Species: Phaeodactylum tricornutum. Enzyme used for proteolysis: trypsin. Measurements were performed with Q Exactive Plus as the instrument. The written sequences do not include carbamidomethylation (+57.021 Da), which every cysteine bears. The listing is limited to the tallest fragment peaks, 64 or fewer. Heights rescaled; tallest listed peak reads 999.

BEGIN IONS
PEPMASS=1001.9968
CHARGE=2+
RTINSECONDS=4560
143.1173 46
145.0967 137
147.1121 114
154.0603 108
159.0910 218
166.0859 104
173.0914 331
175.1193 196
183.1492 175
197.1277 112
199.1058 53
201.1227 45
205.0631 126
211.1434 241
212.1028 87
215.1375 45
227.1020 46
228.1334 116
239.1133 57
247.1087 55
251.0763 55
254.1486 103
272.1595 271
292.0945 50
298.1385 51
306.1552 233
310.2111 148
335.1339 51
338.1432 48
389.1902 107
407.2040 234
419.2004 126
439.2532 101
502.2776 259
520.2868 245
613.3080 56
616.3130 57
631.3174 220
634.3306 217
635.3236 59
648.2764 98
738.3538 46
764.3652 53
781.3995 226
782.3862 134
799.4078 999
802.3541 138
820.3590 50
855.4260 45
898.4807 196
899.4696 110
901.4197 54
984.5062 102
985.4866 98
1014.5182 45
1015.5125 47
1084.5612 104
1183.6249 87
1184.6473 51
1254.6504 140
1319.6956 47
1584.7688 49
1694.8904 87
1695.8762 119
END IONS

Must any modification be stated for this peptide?
Yes, list oxidation on M4.

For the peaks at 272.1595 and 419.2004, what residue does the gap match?
With a residue mass of 147.0354, methionine (M) with oxidation matches the gap of 147.0409.

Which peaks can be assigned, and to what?
166.09 -> y1 | 631.32 -> y5 | 799.41 -> y7 | 898.48 -> y8 | 1084.56 -> y9 | 1183.62 -> y10 | 1254.65 -> y11 | 1584.77 -> y14 | 173.09 -> b2 | 272.16 -> b3 | 419.20 -> b4 | 820.36 -> b8 | 613.31 -> y5-H2O | 781.40 -> y7-H2O | 782.39 -> y7-NH3 | 254.15 -> b3-H2O | 802.35 -> b8-H2O | 901.42 -> b9-H2O | 145.10 -> a2 | 197.13 -> int. VP | 205.06 -> int. M(+15.99)G | 215.14 -> int. TI | 228.13 -> int. IN | 239.11 -> int. HT | 247.11 -> int. VM(+15.99) | 292.09 -> int. M(+15.99)GS | 306.16 -> int. PAH | 407.20 -> int. PAHT | 520.29 -> int. PAHTI | 634.33 -> int. PAHTIN | 159.09 -> immonium W

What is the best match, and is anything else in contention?
  TAVM(+15.99)GSWAVWVPAHTINF (prob. 95%)

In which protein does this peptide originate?
Mpv17-like protein 2 (PTTT1_LOCUS23503, A0A8J9X502), residues 129 to 146.

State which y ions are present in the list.
y1, y5, y7, y8, y9, y10, y11 and y14.

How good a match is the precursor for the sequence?
Theoretical m/z 1001.9958; mass error +1.0 ppm.

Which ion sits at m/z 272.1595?
You are looking at b3 at m/z 272.1595, which corresponds to the first 3 residues (TAV), charge 1+.